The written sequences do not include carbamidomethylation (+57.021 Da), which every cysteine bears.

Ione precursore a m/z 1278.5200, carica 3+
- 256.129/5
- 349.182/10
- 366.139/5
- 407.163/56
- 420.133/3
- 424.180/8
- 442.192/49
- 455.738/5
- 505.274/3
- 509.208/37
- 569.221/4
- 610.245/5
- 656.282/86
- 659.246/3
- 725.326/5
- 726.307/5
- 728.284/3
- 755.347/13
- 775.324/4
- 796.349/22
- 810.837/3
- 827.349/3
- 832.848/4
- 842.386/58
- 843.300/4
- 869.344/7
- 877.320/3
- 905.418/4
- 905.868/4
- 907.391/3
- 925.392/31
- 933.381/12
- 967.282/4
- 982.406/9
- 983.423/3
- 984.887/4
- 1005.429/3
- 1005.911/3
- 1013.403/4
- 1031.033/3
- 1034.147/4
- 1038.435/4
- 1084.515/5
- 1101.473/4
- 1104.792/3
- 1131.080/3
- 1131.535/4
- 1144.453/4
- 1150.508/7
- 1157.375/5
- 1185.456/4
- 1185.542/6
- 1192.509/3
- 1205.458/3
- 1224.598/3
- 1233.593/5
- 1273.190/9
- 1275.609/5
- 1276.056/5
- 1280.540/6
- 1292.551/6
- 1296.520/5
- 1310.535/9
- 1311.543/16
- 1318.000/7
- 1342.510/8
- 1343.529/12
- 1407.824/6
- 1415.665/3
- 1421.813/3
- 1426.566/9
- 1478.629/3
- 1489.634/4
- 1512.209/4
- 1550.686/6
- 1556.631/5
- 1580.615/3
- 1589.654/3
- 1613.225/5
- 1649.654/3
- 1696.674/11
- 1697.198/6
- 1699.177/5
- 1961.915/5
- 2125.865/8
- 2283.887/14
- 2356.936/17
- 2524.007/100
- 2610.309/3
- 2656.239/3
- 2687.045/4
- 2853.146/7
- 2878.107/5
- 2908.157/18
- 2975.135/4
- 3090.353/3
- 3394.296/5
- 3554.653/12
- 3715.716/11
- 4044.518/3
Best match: ADPGTPGEAEGPACPAACVCSYDDDADELSVFCSSR (90%)
Intensity explained: 52%; Bond coverage: 15 of 35; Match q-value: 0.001; Source protein: Insulin-like growth factor-binding protein complex acid labile subunit (IGFALS, P35858); Protein positions: 28-63; Protein's organism: Homo sapiens; Measured neutral mass: 3832.538 Da
Peak annotations:
- 256.129: a3
- 349.182: y3
- 424.180: b5-H2O
- 442.192: b5
- 509.208: y4
- 656.282: y5
- 755.347: y6
- 796.349: b9
- 842.386: y7
- 907.391: b10-H2O
- 925.392: b10
- 933.381: y16++
- 982.406: b11
- 1013.403: y17++
- 1084.515: y9
- 1150.508: b13
- 1205.458: y21-NH3++
- 1310.535: b14
- 1342.510: y23++
- 1426.566: y25++
- 1478.629: b16
- 1696.674: y31++
- 2524.007: y22

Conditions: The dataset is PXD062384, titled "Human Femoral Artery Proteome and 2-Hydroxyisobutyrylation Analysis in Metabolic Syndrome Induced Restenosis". The sample was taken from Homo sapiens. The proteins were cleaved with trypsin. Instrument used: timsTOF Pro. Processing: isotope clusters collapsed and converted to charge 1; other peaks left as measured.